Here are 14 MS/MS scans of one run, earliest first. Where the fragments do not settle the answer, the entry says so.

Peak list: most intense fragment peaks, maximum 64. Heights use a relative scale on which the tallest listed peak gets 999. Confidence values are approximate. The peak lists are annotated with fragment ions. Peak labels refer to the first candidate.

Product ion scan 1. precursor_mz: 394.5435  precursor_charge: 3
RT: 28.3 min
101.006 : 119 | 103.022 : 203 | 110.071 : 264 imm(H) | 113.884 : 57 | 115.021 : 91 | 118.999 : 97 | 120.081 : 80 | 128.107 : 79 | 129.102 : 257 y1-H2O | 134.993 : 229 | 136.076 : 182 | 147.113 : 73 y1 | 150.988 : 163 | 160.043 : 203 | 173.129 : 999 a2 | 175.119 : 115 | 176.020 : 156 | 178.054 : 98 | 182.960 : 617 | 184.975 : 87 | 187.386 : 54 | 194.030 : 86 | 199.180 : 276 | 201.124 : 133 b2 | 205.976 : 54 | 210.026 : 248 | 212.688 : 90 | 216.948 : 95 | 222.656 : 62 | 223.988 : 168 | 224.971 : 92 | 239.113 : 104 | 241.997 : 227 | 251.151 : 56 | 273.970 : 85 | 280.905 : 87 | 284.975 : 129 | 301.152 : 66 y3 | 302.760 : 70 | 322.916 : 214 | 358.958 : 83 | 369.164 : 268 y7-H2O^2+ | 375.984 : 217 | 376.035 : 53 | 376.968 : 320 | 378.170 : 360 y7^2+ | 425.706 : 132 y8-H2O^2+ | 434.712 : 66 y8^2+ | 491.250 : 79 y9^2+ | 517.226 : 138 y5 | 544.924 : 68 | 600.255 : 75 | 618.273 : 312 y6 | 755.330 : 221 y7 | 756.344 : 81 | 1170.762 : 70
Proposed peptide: SIIIHTSED[Dehydrated]GK
Posterior probability: 0.70
Competing matches: SIIIHTSE[Dehydrated]DGK (0.05); SIIIHTS[Dehydrated]EDGK (0.05)

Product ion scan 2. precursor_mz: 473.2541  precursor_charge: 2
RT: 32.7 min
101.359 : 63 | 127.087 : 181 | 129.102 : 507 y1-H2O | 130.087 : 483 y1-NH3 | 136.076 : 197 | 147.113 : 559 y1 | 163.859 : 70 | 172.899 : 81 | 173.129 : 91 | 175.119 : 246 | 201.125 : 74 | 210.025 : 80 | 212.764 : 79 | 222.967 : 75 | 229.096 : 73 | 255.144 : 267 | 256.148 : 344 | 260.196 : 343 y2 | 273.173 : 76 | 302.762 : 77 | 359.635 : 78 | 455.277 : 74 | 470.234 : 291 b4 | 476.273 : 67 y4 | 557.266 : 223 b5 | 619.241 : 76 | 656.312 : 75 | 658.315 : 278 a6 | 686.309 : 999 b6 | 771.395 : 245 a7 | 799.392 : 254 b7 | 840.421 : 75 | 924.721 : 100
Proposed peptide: [Formyl]-GRLDSELK
Posterior probability: 0.75

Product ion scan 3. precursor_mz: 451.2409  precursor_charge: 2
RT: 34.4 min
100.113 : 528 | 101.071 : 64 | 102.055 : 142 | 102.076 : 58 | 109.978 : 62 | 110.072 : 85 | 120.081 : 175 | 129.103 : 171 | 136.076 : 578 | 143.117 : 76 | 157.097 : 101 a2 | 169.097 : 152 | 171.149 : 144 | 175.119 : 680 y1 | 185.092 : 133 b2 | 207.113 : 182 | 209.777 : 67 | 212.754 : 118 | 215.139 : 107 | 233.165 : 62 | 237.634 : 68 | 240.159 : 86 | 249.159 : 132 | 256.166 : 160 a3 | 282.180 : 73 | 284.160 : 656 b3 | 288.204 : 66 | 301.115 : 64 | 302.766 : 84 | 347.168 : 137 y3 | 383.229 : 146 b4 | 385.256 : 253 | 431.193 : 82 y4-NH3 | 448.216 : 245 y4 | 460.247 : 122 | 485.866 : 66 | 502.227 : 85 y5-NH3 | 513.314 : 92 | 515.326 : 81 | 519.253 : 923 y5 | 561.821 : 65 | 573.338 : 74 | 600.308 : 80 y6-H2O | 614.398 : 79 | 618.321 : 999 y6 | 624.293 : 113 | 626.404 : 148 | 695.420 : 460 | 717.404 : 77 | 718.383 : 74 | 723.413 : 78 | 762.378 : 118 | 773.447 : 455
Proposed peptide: [Formyl]-GVVVATGDR
Posterior probability: 0.90
Modified residues: formylation on the N-terminus
Monoisotopic mass: 900.4665 Da
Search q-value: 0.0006

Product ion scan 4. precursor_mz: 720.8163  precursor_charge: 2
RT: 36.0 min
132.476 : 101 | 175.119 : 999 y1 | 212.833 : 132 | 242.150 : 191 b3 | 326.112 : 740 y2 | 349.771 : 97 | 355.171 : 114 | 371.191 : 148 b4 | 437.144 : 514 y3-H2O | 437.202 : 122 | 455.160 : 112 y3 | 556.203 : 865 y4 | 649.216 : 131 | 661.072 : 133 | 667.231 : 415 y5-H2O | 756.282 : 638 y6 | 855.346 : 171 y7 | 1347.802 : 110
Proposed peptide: AGLENTVAETEC[Trioxidation]R
Posterior probability: 0.90
Modified residues: trioxidation on C12
Monoisotopic mass: 1439.6198 Da
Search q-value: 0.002

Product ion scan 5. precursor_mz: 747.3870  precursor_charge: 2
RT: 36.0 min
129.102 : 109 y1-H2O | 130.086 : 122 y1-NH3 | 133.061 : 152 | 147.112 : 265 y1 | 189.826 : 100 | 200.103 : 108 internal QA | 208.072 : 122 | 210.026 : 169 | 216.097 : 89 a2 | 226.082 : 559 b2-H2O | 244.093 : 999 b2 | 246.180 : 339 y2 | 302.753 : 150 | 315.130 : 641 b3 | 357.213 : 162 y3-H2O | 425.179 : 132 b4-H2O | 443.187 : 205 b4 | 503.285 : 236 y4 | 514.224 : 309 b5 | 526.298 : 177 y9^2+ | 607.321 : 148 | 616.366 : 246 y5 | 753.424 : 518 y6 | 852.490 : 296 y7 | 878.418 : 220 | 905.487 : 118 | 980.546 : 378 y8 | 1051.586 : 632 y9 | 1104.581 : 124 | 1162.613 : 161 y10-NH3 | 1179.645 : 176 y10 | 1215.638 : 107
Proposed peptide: [Formyl]-SQAQAQVHLQEVK
Posterior probability: 0.90
Modified residues: formylation on the N-terminus
Monoisotopic mass: 1492.7634 Da
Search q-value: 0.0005

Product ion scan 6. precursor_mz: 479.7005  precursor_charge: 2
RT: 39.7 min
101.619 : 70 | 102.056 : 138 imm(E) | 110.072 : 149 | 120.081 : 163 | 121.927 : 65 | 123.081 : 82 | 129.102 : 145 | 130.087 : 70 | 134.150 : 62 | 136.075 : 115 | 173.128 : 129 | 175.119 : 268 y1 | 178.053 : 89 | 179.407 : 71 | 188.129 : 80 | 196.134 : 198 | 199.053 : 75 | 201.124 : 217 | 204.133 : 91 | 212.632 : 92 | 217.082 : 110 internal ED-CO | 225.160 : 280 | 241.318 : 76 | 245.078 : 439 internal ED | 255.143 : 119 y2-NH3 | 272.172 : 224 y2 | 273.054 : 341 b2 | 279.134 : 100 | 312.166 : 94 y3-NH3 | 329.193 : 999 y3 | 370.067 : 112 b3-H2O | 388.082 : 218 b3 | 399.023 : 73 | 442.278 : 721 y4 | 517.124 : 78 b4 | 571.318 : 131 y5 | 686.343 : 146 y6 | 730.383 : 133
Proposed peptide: C[Pyro-carbamidomethyl]EDELGPR
Posterior probability: 0.75

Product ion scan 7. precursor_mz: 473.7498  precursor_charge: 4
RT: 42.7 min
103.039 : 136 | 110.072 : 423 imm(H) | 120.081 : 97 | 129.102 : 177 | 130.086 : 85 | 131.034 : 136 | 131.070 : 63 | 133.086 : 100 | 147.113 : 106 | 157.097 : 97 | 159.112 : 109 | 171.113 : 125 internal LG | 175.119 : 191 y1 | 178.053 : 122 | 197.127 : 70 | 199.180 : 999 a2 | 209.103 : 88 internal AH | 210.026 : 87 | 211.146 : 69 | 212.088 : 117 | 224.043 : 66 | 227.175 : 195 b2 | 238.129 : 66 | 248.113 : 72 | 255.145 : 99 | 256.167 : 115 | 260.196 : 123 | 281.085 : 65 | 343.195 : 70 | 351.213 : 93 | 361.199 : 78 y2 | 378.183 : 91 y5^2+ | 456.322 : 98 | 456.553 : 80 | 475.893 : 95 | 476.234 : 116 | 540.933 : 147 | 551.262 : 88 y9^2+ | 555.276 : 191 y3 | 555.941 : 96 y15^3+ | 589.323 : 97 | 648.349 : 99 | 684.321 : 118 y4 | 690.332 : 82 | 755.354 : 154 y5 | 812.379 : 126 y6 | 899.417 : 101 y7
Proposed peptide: LILGAHSVTTSGAEH[Carbamidomethyl]WR
Posterior probability: 0.75

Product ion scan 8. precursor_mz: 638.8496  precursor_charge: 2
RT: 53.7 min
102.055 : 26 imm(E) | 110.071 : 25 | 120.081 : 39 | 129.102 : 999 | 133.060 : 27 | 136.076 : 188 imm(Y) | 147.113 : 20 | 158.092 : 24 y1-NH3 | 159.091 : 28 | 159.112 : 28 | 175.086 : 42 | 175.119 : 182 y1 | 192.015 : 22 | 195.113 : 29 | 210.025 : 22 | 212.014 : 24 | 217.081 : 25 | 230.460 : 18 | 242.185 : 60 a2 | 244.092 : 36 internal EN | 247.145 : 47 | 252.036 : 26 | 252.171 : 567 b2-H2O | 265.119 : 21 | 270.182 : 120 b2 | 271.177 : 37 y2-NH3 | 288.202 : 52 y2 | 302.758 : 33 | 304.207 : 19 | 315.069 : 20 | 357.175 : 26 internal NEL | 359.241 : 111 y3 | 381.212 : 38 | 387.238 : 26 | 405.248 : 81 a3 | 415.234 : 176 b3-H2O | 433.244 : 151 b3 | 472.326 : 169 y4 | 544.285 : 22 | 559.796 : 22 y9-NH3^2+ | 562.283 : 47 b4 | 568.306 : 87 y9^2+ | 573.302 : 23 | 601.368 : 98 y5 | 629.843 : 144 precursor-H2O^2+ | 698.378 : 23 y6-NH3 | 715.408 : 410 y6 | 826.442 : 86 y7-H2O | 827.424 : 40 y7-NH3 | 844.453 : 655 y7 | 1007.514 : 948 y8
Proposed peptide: [Formyl]-LKYENELALR
Posterior probability: 0.90
Modified residues: formylation on the N-terminus
Monoisotopic mass: 1275.6823 Da
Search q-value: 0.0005

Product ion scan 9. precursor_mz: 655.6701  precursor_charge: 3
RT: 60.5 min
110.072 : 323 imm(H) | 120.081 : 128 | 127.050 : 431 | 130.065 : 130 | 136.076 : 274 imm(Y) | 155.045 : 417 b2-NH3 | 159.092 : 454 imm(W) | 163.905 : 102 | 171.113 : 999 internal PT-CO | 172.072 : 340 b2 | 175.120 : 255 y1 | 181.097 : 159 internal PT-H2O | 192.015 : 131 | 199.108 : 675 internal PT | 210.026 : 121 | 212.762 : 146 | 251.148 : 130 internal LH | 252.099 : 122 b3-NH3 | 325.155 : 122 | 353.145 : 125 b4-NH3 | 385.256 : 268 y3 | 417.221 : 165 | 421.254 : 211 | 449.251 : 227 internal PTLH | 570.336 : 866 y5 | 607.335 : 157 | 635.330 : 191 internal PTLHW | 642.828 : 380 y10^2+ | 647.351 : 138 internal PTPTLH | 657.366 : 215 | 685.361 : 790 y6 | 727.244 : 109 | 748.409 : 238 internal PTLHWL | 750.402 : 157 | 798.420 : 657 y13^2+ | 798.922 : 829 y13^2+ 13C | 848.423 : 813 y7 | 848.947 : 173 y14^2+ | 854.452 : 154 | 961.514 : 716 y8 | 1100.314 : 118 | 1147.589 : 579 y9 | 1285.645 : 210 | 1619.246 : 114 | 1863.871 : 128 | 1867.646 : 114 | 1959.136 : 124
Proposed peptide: GNPTPTLHWLYN[Deamidated]GQPLR
Posterior probability: 0.99
Modified residues: deamidation on N12
Monoisotopic mass: 1963.9904 Da
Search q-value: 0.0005

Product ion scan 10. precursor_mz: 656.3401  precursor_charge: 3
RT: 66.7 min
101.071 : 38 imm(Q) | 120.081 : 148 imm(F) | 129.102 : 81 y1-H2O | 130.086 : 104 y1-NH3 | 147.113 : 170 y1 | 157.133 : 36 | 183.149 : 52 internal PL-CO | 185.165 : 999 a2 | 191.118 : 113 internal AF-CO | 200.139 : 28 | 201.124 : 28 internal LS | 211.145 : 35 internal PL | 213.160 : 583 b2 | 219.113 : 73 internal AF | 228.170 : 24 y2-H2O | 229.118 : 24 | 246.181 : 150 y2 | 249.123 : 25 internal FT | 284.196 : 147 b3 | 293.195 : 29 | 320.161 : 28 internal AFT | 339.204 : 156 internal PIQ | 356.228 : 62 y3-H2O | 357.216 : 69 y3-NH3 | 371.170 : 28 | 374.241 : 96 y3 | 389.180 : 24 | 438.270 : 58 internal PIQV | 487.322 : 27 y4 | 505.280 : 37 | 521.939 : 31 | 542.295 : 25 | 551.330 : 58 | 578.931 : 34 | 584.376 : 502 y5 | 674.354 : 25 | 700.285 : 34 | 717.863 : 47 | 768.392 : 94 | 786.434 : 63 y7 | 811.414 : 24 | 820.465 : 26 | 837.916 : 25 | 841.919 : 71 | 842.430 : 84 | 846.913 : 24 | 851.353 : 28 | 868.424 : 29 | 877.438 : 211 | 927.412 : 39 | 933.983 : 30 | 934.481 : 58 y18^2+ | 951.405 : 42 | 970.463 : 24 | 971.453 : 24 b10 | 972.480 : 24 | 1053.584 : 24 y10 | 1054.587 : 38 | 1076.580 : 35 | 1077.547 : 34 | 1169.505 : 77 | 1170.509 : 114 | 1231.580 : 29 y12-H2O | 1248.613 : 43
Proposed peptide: VLAFTSVGDGPLSDPIQVK, carrying an aluminium ion in place of three protons (+23.958 Da) at an undetermined site
Posterior probability: 0.90

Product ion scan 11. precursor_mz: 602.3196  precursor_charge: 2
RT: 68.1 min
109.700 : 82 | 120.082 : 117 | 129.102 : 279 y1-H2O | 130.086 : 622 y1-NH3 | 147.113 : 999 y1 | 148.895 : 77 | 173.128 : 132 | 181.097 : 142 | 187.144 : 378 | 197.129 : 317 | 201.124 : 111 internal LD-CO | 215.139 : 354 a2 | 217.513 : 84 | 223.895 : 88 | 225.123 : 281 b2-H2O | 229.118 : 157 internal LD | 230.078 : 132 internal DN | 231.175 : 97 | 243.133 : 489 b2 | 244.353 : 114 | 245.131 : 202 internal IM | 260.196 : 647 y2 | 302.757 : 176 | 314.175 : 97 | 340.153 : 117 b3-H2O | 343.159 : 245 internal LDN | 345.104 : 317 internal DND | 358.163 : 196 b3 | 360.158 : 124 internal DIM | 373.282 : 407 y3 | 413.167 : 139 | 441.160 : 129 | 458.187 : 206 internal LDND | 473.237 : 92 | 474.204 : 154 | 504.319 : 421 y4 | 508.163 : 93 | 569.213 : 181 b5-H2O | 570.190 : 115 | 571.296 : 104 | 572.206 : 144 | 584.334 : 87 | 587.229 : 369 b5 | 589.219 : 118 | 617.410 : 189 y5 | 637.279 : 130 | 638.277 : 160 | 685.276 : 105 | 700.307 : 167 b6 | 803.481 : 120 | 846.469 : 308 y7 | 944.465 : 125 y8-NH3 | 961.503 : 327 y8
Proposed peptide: [Formyl]-TLDNDIMLIK
Posterior probability: 0.90
Modified residues: formylation on the N-terminus
Monoisotopic mass: 1202.6217 Da
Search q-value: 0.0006

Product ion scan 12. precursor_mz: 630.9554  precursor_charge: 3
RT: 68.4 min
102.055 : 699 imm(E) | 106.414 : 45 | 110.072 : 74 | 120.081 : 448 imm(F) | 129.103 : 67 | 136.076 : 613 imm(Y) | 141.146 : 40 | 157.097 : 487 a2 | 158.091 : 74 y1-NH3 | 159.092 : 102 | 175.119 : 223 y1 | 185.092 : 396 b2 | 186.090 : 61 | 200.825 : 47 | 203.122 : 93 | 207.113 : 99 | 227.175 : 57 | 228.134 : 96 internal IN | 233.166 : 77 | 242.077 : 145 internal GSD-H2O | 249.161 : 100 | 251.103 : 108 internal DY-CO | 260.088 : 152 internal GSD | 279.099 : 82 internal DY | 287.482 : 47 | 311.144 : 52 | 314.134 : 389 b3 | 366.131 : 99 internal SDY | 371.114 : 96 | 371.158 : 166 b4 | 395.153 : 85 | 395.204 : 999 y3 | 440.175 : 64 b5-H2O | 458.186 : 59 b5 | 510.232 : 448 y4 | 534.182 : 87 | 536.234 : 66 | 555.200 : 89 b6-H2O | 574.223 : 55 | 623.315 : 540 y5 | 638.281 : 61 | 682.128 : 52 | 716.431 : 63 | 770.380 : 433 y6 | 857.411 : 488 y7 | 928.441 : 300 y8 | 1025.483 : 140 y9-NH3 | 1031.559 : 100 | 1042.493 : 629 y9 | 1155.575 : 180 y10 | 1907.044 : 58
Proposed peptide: [Formyl]-GVEGSDYINASFIDGYR
Posterior probability: 0.45
Competing matches: [Formyl]-GVEGSDYINASFLDGYR (0.45)

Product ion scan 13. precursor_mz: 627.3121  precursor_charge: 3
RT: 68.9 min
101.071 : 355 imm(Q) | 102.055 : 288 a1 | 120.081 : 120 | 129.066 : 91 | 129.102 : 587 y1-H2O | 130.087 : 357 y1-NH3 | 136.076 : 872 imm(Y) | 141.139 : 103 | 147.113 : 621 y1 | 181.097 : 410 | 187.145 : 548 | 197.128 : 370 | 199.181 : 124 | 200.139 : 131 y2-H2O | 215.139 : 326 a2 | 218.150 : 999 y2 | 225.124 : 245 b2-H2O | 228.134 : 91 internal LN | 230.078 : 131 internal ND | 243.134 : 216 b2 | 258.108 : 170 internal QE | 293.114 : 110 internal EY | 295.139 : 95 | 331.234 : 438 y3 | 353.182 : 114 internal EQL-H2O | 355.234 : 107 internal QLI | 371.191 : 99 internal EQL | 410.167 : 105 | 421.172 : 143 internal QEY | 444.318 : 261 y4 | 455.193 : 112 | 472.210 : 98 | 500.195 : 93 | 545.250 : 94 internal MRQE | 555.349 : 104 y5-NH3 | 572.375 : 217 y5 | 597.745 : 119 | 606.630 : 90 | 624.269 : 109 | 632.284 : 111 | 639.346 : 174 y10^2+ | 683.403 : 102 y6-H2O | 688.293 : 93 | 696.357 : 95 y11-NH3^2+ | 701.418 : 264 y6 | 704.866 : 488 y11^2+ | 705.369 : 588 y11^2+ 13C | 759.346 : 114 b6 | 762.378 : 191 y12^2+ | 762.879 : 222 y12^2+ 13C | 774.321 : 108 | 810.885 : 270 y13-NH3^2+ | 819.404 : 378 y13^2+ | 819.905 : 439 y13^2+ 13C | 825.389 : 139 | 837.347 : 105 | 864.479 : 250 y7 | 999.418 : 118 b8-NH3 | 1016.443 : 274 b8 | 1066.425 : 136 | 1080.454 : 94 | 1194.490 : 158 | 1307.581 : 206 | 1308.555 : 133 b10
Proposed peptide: [Formyl]-TLNDMRQEYEQLIAK
Posterior probability: 0.70
Competing matches: T[Formyl]LNDMRQEYEQLIAK (0.10)

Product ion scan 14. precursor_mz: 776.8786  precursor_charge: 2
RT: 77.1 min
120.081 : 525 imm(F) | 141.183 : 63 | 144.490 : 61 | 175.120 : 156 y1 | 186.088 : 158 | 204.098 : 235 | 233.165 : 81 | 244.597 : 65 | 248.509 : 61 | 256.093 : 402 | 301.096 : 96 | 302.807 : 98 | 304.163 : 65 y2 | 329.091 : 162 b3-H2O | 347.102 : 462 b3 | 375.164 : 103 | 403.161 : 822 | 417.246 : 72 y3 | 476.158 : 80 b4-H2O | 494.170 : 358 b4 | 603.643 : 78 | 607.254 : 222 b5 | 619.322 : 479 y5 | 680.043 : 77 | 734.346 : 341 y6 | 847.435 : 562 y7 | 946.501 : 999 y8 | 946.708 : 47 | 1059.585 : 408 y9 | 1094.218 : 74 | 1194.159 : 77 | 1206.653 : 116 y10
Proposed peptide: [Formyl]-TGC[Carbamidomethyl]FIVIDAMLER
Posterior probability: 0.85
Modified residues: formylation on the N-terminus and carbamidomethylation on C3
Monoisotopic mass: 1551.7425 Da
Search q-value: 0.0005

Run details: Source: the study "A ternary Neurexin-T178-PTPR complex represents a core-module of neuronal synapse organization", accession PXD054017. Organisms in this study: Mus musculus and Rattus norvegicus. Recorded for this sample: genotype: T178B knockdown (shRNA); treatment: affinity purification with anti-PTPRS; method: Q Exactive HF-X, HCD top25. The digestion used trypsin.